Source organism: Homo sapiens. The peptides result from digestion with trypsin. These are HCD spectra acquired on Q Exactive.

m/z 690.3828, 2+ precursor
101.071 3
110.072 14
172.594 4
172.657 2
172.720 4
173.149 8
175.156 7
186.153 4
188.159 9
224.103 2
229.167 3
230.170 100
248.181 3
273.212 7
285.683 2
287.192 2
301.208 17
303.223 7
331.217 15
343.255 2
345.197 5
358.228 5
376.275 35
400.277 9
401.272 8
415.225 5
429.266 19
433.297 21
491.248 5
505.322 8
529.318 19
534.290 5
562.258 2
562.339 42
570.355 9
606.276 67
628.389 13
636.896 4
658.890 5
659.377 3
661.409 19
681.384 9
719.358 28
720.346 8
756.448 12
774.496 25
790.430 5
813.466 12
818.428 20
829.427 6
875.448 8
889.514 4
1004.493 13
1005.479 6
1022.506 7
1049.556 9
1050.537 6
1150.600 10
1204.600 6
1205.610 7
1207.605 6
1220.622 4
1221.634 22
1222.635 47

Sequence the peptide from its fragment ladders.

A neutral mass of 1378.751 Da follows from the precursor at m/z 690.3828 with charge 2+.

y series, read from the C-terminus, starting from water plus a proton (19.018):
y1 376.275: +357.257 = K(+229.16)
y2 505.322: +129.047 = E
y3 562.339: +57.017 = G
y4 661.409: +99.070 = V
y5 774.496: +113.087 = L/I
y6 889.514: +115.018 = D
y7 1049.556: +160.042 = C(+57.02)
What is left from the last y ion to MH+: 330.20 = T with the terminal +229.16

b series | from N-terminus | start H+ (1.007):
b1 331.217: +330.210 = T with the terminal +229.16
b2 491.248: +160.031 = C(+57.02)
b3 606.276: +115.028 = D
b4 719.358: +113.082 = L/I
b5 818.428: +99.070 = V
b6 875.448: +57.020 = G
b7 1004.493: +129.045 = E
Final b -> MH+ less water: 357.25 = K(+229.16)

Matched peptide: [+229.1629]-TC[+57.0215]DLVGEK[+229.1629]. Calculated mass: 1378.753 Da. The mass differences alone cannot distinguish L from I.

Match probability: 99%
Peak identities: 230.170 cleaved tag, 303.223 a1, 331.217 b1, 376.275 y1, 491.248 b2, 505.322 y2, 562.339 y3, 606.276 b3, 661.409 y4, 681.384 p-18(2+), 719.358 b4, 774.496 y5, 790.430 a5, 818.428 b5, 875.448 b6, 889.514 y6, 1004.493 b7, 1049.556 y7